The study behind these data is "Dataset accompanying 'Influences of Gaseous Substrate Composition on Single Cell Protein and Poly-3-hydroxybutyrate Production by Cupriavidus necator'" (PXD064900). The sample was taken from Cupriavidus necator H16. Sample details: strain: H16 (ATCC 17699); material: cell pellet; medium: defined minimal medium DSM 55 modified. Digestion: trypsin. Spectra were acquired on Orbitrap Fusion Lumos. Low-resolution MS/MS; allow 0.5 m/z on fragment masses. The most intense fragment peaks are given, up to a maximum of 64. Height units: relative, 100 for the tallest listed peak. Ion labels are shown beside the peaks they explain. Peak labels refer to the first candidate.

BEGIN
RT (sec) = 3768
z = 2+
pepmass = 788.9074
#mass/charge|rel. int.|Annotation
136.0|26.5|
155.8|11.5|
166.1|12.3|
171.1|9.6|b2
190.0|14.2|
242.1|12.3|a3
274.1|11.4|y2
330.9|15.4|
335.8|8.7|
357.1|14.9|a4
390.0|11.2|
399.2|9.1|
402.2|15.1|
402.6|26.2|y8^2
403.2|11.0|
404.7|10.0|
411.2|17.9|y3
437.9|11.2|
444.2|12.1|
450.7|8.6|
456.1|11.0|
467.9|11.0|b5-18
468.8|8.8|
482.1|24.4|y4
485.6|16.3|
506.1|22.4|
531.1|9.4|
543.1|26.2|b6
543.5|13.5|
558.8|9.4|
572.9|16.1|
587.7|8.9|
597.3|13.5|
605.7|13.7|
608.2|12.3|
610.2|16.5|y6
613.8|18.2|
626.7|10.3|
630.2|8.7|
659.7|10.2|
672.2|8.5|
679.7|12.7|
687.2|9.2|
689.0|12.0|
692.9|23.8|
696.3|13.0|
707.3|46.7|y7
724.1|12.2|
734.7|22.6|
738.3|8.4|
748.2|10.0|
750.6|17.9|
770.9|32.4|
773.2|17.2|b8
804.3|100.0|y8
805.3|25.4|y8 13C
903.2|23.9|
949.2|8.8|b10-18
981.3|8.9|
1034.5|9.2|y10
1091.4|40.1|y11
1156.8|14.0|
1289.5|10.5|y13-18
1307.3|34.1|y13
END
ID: GLVDTGTEPPGAAHVR (99%)
Chemical formula: C67H109N21O23; Error: -0.2 ppm; Matched intensity: 43%; Bonds covered: 10 of 15; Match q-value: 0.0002; Protein match: Hydrogenase maturation factor HypB (hypB, P31902); Protein positions: 28-43; Species: Cupriavidus necator; Neutral mass: 1575.800 Da; Residues the ladder does not order: G1-L2, D4-T5, T7-E8, G11-A12, V15-R16